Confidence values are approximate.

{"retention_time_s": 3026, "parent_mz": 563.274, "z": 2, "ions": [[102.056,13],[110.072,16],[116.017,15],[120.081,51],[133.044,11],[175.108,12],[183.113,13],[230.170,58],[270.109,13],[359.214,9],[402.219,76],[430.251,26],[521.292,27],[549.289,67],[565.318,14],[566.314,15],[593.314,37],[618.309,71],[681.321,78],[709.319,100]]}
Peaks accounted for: immonium E (102.056); immonium F (120.081); immonium C(cam) (133.044); y2 (175.108); cleaved tag (230.170); b2 (402.219); a3 (521.292); b3 (549.289); a4 (681.321); b4 (709.319)
Matches:
1. [TMT6plex]-GDFC[Carbamidomethyl]IEVG: 0.95
Mods: a TMT 6/10/11-plex tag on the N-terminus and carbamidomethylation on C4 | Calculated mass: 1124.5375 Da | Intensity explained: 68% | Bond coverage: 4 of 7

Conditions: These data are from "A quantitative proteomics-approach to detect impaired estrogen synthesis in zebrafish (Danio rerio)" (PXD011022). Sample species: Danio rerio. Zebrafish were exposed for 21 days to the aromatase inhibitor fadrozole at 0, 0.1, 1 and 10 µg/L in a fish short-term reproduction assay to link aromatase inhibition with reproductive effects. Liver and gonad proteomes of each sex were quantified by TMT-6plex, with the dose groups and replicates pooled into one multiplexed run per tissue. Conditions of this sample: material: liver; time: 21 days exposure. Proteins were digested with trypsin. MS used: Q Exactive.